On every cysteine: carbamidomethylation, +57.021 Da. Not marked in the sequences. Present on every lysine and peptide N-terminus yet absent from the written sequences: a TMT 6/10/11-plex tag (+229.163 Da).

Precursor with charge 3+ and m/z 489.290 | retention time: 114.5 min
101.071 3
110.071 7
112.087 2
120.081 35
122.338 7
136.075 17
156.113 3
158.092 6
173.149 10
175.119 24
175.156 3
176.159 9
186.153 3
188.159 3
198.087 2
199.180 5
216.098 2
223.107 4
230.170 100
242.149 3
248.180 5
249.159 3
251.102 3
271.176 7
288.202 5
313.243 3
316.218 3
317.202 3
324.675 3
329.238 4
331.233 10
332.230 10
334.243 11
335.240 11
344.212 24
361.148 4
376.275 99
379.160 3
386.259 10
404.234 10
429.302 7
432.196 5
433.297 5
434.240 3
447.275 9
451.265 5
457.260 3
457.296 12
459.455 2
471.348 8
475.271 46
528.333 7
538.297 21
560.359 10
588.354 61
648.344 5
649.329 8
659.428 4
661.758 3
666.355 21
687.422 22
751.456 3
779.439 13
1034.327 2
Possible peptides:
  SSALVIQSYIR	99%
Intensity explained: 54%; Bond coverage: 10 of 10; Protein match: Unconventional myosin-Ib (Myo1b, P46735); Measured neutral mass: 1464.848 Da; Order not shown by the fragments: none
Fragment assignments: {"230.170": "intact tag", "588.354": "b4", "475.271": "b3", "175.119": "y1", "687.422": "b5", "666.355": "y5", "538.297": "y4", "136.075": "imm Y", "779.439": "y6", "560.359": "a4", "404.234": "b2", "447.275": "a3", "649.329": "y5-NH3", "271.176": "y2-NH3", "158.092": "y1-NH3", "648.344": "y5-H2O", "451.265": "y3", "288.202": "y2", "361.148": "internal QSY-H2O", "659.428": "a5", "101.071": "imm Q", "324.675": "y5-H2O²⁺", "379.160": "internal QSY", "317.202": "b1", "434.240": "y3-NH3", "457.260": "b3-H2O", "112.087": "imm R-NH3"}

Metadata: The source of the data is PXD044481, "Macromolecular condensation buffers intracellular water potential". Sampled organism(s): Mus musculus. Recorded for this sample: material: primary lung fibroblasts; tmt channels: control, hypoosmotic, hyperosmotic, low temperature, high temperature (duplicates) mixed in one run. enzyme=trypsin. Fragment spectra were generated by HCD and measured on Q Exactive.